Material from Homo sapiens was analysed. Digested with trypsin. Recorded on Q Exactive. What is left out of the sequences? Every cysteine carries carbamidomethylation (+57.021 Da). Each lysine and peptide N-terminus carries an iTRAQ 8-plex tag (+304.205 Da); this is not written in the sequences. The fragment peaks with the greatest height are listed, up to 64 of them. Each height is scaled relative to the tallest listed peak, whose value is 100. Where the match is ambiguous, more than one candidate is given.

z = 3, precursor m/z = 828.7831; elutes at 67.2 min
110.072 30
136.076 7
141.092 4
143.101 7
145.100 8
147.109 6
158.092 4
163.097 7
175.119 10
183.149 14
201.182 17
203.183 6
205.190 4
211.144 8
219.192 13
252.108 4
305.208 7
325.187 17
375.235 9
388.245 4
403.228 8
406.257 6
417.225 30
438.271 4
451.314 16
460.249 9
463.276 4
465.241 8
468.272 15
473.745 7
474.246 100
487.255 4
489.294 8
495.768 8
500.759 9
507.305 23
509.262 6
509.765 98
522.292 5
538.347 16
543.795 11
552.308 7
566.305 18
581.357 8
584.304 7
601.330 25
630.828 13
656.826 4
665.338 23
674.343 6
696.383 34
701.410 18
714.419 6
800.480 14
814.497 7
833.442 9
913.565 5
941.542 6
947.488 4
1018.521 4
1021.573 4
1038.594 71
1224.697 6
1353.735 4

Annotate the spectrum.
175.119 y1 +R, 375.235 y3 +SL, 601.330 y5 +PE, 714.419 y6 +L, 941.542 y8 +LN, 1038.594 y9 +P, 1224.697 y11 +SV, 1353.735 y12 +E, 468.272 b1 +Y, 581.357 b2 +L, 696.383 b3 +D, 833.442 b4 +H, 417.225 b4++, 947.488 b5 +N, 474.246 b5++, 1018.521 b6 +A, 509.765 b6++, 566.305 b7++ +L, 630.828 b8++ +E, 674.343 b9++ +S, 158.092 y1-NH3, 487.255 y4-NH3, 584.304 y5-NH3, 1021.573 y9-NH3, 465.241 b5-H2O++, 500.759 b6-H2O++, 665.338 b9-H2O++, 183.149 int. PL-CO, 211.144 int. PL, 252.108 int. HN, 325.187 int. PLN, 438.271 int. PLNL, 110.072 imm H, 136.076 imm Y

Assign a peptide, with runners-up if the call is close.
YLDHNALESVPLNLPESLR
Probability correct: 99%

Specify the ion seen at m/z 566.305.
What appears at m/z 566.305 is b7++, namely the first 7 residues (YLDHNAL), charge 2+.

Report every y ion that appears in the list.
y1, y3, y5, y6, y8, y9, y11 and y12.